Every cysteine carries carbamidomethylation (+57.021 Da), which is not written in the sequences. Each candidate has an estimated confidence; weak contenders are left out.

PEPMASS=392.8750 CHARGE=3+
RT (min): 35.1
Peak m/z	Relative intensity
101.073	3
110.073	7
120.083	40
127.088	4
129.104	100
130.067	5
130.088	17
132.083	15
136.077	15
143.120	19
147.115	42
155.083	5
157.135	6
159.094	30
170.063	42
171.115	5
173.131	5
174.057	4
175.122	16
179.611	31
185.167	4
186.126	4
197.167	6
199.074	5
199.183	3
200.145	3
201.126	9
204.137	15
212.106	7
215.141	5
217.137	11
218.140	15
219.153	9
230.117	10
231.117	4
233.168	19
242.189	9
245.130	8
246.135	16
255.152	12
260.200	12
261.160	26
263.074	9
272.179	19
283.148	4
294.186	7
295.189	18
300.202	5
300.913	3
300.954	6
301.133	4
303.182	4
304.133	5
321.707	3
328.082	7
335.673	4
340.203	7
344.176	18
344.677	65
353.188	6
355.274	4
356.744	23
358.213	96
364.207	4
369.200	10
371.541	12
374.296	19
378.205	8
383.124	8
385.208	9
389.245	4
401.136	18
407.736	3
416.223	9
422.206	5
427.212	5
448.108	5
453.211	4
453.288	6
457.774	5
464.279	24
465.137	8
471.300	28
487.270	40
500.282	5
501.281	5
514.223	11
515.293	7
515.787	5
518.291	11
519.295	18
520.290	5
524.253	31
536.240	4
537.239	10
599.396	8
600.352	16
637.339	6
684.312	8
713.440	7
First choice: M(ox)DSDLKLPGGK
Confidence: secure
Runners-up: none in contention
Elemental formula: C49H85N13O18S; Monoisotopic mass: 1175.5856 Da; Intensity explained: 37%; Bonds covered: 9 of 10
Explained peaks: 147.115 -> y1, 204.137 -> y2, 261.160 -> y3, 358.213 -> y4, 179.611 -> y4^2+, 471.300 -> y5, 599.396 -> y6, 300.202 -> y6^2+, 356.744 -> y7^2+, 457.774 -> y9^2+, 515.293 -> y10^2+, 263.074 -> b2, 465.137 -> b4, 129.104 -> y1-18, 130.088 -> y1-17, 186.126 -> y2-18, 340.203 -> y4-18, 199.074 -> b2-64, 401.136 -> b4-64, 514.223 -> b5-64, 371.541 -> precursor-64^3+, 212.106 -> internal-PGG, 355.274 -> internal-LKL

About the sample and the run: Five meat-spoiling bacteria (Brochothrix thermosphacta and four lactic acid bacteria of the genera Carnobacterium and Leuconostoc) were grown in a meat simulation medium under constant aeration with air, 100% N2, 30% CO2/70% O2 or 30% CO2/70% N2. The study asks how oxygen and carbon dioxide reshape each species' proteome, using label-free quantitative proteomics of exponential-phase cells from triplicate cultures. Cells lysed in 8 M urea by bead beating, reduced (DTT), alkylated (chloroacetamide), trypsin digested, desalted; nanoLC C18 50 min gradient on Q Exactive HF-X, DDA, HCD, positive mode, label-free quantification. Recorded for this sample: material: bacterial cells; medium: meat simulation medium; time: exponential growth phase. enzyme=trypsin. Mass spectrometer: Q Exactive HF-X. Fragmentation method: HCD.